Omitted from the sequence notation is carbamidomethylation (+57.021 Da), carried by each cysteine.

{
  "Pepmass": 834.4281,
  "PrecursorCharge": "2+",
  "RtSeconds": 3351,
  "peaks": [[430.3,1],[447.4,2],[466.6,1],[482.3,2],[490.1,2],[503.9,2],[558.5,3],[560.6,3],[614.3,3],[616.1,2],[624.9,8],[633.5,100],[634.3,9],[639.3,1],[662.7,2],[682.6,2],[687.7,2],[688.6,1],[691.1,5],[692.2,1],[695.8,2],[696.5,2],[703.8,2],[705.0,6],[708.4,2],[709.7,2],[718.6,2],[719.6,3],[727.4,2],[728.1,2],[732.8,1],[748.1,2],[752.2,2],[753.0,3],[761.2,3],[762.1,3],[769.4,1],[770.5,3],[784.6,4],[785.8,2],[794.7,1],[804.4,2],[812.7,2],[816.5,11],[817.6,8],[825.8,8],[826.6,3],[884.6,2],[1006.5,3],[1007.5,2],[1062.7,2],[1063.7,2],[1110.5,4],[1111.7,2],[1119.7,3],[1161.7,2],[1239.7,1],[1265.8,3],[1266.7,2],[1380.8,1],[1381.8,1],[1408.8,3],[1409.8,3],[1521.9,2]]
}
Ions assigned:
| m/z | ion |
|---|---|
| 430.3 | y4 |
| 558.5 | y5 |
| 784.6 | y7 |
| 1265.8 | y11 |
| 633.5 | y11(2+) |
| 691.1 | y12(2+) |
| 614.3 | b5 |
| 884.6 | b7 |
| 1110.5 | b9 |
| 1408.8 | b12 |
| 1521.9 | b13 |
| 482.3 | b4-H2O |
| 825.8 | parent-H2O(2+) |
| 1111.7 | b9 13C |
| 1266.7 | y11 13C |
| 1409.8 | b12 13C |
Proposed peptide: WTDPNNRPEQGLLK (confident, 99%)
Elemental formula: C73H114N22O23
Theoretical neutral mass: 1666.8427 Da
Bonds covered: 8 of 13
Order not fixed by the main ion series: W1-T2, P4-N5, N6-R7, P8-E9, G11-L12

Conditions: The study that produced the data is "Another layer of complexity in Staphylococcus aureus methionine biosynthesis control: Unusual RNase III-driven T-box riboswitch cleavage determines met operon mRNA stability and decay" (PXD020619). The sample derives from Staphylococcus aureus subsp. aureus str. Newman. The sample was digested using trypsin. Precursors were fragmented using CID. Fragment masses are of low resolution, good to about 0.5 m/z.